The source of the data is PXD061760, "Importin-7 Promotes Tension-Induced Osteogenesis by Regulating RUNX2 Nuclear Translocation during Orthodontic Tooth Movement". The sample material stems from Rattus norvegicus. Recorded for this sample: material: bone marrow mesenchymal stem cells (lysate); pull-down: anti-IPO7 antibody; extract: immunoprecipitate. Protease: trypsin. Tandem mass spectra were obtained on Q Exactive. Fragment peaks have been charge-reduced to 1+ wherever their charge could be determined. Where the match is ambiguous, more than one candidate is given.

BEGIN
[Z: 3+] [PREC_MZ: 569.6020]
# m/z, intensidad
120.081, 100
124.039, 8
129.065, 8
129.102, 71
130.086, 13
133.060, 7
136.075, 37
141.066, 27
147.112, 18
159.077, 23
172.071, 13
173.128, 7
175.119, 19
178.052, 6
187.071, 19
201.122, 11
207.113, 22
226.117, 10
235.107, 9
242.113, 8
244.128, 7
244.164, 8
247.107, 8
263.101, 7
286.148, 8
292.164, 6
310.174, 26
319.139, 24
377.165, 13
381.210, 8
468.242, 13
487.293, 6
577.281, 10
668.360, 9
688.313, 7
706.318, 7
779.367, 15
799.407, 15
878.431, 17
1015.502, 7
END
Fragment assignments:
120.081 imm(F)
129.102 y_1-H2O
130.086 y_1-NH3
136.075 imm(Y)
147.112 y_1
159.077 a_2
173.128 int. VT-CO
187.071 b_2
201.122 int. VT
207.113 int. AY-CO
235.107 int. AY
244.128 int. DK
263.101 int. FD
292.164 y_2-H2O
310.174 y_2
381.210 y_3
468.242 y_4
668.360 y_6
1015.502 y_9
Putative IDs:
1) GEFDDKEAFVTSAYK, near certain, 99%
Mods: none; Molecular formula: C77H111N17O27; Error: +0.4 ppm; Bond coverage: 7 of 14; Neutral mass: 1705.784 Da; Order not shown by the fragments: G1-E2, F3-K6, E7-F9, V10-T11